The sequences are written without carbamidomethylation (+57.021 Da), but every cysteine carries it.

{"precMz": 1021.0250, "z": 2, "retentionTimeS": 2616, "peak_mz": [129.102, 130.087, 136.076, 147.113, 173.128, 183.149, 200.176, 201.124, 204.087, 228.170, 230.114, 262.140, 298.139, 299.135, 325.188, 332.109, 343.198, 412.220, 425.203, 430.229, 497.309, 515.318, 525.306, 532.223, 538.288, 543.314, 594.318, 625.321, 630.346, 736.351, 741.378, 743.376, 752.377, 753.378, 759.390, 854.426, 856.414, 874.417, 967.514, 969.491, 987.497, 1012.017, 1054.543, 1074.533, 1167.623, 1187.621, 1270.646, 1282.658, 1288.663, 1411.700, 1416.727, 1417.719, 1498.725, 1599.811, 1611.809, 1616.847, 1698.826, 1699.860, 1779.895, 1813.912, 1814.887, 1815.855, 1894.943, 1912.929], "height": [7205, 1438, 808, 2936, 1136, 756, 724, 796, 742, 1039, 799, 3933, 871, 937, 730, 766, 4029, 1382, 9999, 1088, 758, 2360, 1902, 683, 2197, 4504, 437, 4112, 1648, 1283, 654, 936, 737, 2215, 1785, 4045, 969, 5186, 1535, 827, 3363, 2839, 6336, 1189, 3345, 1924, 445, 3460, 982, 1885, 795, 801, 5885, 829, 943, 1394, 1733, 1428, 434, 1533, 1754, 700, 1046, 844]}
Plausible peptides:
  KVDSLSEDISLTQSIYDK (high, 99%)
Modifications: none
Elemental formula: C88H145N21O34
Bonds covered: 17 of 17
Observed mass: 2040.035 Da
Order not fixed by the main ion series: none
Matched peaks: 147.113 = y1 | 262.140 = y2 | 425.203 = y3 | 538.288 = y4 | 625.321 = y5 | 753.378 = y6 | 854.426 = y7 | 967.514 = y8 | 1054.543 = y9 | 1167.623 = y10 | 1282.658 = y11 | 1411.700 = y12 | 1498.725 = y13 | 1611.809 = y14 | 1698.826 = y15 | 1912.929 = y17 | 228.170 = b2 | 343.198 = b3 | 430.229 = b4 | 543.314 = b5 | 630.346 = b6 | 759.390 = b7 | 874.417 = b8 | 987.497 = b9 | 1074.533 = b10 | 1187.621 = b11 | 594.318 = b11^2+ | 1288.663 = b12 | 1416.727 = b13 | 752.377 = b14^2+ | 1616.847 = b15 | 1779.895 = b16 | 1894.943 = b17 | 129.102 = y1-H2O | 130.087 = y1-NH3 | 736.351 = y6-NH3 | 325.188 = b3-H2O | 412.220 = b4-H2O | 525.306 = b5-H2O | 741.378 = b7-H2O | 856.414 = b8-H2O | 969.491 = b9-H2O | 1270.646 = b12-H2O | 743.376 = b14-H2O^2+ | 1599.811 = b15-NH3 | 200.176 = a2 | 515.318 = a5 | 1012.017 = precursor-H2O^2+ | 173.128 = int SL-CO | 201.124 = int SL | 230.114 = int TQ | 332.109 = int SED | 136.076 = imm. Y | 1417.719 = b13 isotope

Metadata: In terms of species, the sample is from Homo sapiens. The proteins were cleaved with trypsin. Peptide fragmentation: HCD.